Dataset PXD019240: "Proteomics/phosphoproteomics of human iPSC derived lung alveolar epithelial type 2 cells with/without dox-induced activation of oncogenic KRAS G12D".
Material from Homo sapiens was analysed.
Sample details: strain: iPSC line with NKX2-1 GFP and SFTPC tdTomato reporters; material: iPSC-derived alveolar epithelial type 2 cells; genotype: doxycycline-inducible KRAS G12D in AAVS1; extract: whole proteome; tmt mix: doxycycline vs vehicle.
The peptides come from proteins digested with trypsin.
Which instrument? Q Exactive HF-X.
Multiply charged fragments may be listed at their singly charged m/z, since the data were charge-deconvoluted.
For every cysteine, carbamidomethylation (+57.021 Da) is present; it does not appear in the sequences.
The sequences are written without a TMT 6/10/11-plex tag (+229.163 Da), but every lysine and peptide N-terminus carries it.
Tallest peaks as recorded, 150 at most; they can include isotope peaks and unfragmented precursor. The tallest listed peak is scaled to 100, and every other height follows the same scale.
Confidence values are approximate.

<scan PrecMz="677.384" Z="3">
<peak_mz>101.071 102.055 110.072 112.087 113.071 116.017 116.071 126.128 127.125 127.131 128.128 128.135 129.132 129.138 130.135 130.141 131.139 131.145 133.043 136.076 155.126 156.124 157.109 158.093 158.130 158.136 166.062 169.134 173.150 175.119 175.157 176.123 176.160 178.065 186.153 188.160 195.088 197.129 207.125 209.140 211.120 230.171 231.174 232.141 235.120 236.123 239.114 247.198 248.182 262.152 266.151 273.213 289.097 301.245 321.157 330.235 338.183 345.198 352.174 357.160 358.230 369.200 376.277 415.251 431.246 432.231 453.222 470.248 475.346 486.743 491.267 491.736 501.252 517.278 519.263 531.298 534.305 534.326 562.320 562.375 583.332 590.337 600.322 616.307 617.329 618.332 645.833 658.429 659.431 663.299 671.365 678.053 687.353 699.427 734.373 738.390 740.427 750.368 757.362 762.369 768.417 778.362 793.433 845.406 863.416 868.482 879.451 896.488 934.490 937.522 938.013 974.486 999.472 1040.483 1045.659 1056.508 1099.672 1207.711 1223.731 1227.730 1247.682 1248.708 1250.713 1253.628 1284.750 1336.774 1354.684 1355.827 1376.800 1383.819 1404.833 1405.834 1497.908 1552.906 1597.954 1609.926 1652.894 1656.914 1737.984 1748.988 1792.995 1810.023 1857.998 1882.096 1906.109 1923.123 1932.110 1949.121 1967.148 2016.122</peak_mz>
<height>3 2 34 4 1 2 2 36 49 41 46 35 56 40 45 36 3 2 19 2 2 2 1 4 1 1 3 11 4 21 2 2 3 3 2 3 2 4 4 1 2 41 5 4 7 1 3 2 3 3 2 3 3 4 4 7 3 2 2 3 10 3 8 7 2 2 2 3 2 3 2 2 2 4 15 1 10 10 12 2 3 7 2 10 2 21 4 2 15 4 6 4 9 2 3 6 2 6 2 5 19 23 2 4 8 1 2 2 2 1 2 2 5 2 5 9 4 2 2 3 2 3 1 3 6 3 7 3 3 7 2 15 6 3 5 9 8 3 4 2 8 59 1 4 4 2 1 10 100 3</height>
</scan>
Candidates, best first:
1. QGFPM[Oxidation]KQGVLTHGR (near certain, 99%)
Elemental formula: C84[13C]8H150N24[15N]2O23S
Theoretical neutral mass: 2029.1297 Da
Share of listed intensity explained: 48%
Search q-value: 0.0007
From protein: Small ribosomal subunit protein eS6 (RPS6, P62753)
Species: Homo sapiens
Residues the ladder does not order: P4-V9
What each peak is: reporter ion at 129.132, reporter ion at 127.125, reporter ion at 128.128, reporter ion at 130.135, intact tag at 230.171, reporter ion at 127.131, reporter ion at 129.138, reporter ion at 126.128, reporter ion at 130.141, reporter ion at 128.135, imm(H) at 110.072, y1 at 175.119, b3 at 562.320, b1 at 358.230, a3 at 534.326, b9-CH4SO at 1383.819, a1 at 330.235, b2 at 415.251, b8-CH4SO at 1284.750, b11-CH4SO at 1597.954, intact tag 13C at 231.174, y1-NH3 at 158.093, y2 at 232.141, imm(R-NH3) at 112.087, b6-CH4SO at 1099.672, b7-CH4SO at 1227.730, y3 at 369.200, imm(Q) at 101.071, reporter ion at 131.139, y4 at 470.248, y5 at 583.332, y3-NH3 at 352.174, y11-CH4SO at 1404.833, y1 13C at 176.123, reporter ion at 131.145, y4-NH3 at 453.222, y9-NH3 at 1207.711, y1-H2O at 157.109